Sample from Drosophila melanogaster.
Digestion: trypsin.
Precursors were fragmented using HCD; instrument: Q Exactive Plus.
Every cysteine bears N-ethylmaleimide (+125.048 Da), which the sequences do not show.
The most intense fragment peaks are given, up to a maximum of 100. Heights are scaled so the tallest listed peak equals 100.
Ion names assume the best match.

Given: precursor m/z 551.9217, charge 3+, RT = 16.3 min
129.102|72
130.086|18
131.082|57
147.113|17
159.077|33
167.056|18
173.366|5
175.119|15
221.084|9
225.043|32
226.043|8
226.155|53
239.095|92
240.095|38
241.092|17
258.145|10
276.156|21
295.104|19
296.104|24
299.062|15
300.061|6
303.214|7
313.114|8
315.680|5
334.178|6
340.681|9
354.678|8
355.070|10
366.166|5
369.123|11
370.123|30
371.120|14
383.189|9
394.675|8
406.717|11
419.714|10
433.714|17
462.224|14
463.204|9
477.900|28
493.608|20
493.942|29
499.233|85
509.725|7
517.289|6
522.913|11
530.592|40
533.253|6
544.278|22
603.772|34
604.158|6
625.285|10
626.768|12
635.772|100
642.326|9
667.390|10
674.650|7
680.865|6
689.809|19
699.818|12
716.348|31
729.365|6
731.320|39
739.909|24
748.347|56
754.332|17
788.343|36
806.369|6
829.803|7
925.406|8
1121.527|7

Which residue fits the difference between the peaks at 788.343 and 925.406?
Spacing 137.063 -> histidine (H), residue mass 137.059.

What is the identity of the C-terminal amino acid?
K (lysine).

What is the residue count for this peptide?
It has 16 residues.

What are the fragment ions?
147.113,y(1) +K
276.156,y(2) +E
731.320,y(7)
366.166,y(7)++
788.343,y(8) +G
394.675,y(8)++
925.406,y(9) +H
463.204,y(9)++
635.772,y(12)++ +PTM(+15.99)
699.818,y(13)++ +K
748.347,y(14)++ +P
499.233,y(14)+++
522.913,y(15)+++ +A
159.077,b(2) +SA
729.365,b(7)
433.714,b(8)++ +H
462.224,b(9)++ +G
625.285,b(13)++
689.809,b(14)++ +E
754.332,b(15)++ +E
129.102,y(1)-H2O
130.086,y(1)-NH3
258.145,y(2)-H2O
603.772,y(12)-CH4SO++
626.768,y(12)-H2O++
716.348,y(14)-CH4SO++
131.082,a(2)
530.592,precursor-CH4SO+++

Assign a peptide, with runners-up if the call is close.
{"SAPKPTM(+15.99)HGPGGDEEK": "99%"}